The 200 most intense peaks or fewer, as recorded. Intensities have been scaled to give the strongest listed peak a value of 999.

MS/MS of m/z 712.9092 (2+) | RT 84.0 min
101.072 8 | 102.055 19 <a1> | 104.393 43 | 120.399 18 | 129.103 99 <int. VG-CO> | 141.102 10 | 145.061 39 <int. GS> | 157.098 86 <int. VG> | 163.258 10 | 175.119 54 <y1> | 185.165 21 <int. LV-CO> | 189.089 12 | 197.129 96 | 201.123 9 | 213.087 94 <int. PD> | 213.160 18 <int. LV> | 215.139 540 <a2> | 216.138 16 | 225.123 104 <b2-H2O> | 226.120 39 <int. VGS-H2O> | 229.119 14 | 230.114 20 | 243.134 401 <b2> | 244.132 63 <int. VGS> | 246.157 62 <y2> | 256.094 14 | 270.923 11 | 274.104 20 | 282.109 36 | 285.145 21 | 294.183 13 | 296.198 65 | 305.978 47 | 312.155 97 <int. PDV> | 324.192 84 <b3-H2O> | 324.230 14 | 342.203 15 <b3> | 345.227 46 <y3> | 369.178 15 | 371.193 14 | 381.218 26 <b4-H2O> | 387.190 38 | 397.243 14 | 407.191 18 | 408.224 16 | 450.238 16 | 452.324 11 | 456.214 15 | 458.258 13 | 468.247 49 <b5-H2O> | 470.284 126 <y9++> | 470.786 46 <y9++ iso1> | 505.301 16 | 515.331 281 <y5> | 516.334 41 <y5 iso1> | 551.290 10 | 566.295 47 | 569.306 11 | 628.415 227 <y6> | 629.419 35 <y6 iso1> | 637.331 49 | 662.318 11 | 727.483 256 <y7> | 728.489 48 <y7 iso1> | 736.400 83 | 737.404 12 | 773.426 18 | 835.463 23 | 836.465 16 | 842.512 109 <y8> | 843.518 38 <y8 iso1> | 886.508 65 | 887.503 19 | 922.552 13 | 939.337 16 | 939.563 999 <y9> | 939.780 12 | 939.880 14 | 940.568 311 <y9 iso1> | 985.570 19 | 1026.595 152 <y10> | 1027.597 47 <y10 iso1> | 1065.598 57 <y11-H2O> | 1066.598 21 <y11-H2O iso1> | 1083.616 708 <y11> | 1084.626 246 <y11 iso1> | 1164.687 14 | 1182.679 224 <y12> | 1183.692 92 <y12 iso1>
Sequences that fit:
1) ELVGSPDVIGLVAR 0.99
Molecular formula: C63H109N17O20; Calculated mass: 1423.8035 Da; Error: +0.3 ppm; Share of listed intensity explained: 84%; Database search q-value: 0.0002; Precursor neutral mass: 1423.804 Da

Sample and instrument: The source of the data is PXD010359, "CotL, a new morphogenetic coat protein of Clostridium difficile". The sample under study is from Clostridioides difficile 630. Digest: trypsin. Instrument = Q Exactive HF; fragmentation = HCD.